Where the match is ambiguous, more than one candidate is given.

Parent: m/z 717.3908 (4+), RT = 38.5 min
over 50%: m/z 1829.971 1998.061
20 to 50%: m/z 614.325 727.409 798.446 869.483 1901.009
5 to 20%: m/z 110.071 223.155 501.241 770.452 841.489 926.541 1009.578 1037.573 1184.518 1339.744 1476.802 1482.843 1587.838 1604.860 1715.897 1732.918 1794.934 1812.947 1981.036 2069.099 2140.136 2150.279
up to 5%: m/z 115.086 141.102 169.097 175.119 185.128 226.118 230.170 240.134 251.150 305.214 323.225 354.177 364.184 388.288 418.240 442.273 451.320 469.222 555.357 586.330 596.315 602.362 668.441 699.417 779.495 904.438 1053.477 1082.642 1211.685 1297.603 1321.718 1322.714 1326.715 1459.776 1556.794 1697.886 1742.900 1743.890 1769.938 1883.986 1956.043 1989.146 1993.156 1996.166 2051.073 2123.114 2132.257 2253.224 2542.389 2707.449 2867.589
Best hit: RGAESILAAPAPQQHQERPGAVAIGSVR
Confidence in the match: 99%
Competing matches: none found
PTMs: none | Mass error: +0.7 ppm | Residues whose order the peaks leave open: R1-S5, P19-V22, A23-I24, G25-V27
Peak annotations:
ion	m/z
y1	175.119
y4	418.240
y6	602.362
y10	926.541
y11	1082.642
y12	1211.685
y13	1339.744
y14	1476.802
y15	1604.860
y16	1732.918
y17	1829.971
y18	1901.009
y19	1998.061
y20	2069.099
y21	2140.136
y22	2253.224
b5	501.241
b6	614.325
b7	727.409
b8	798.446
b9	869.483
b11	1037.573
y13-17	1322.714
y14-17	1459.776
y15-17	1587.838
y16-17	1715.897
y17-17	1812.947
y18-17	1883.986
y19-17	1981.036
y20-18	2051.073
y21-17	2123.114
b6-18	596.315
a6	586.330
a7	699.417
a8	770.452
a9	841.489
a11	1009.578
int AP-28	141.102
int AP	169.097
int LA	185.128
int PQ	226.118
int AAP	240.134
int PQQ	354.177
imm. H	110.071

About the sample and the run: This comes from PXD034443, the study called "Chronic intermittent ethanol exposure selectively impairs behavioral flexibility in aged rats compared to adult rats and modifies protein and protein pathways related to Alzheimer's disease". The sample comes from Rattus norvegicus. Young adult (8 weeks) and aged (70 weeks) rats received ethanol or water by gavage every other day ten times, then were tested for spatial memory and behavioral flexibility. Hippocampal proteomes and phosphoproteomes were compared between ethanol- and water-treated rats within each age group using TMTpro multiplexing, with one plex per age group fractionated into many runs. Recorded for this sample: material: hippocampus; time: young adult (8 weeks old at start); tmt mix: ethanol gavage and water gavage rats; fraction: 15. Protein digestion was performed with trypsin. Which instrument? Q Exactive HF.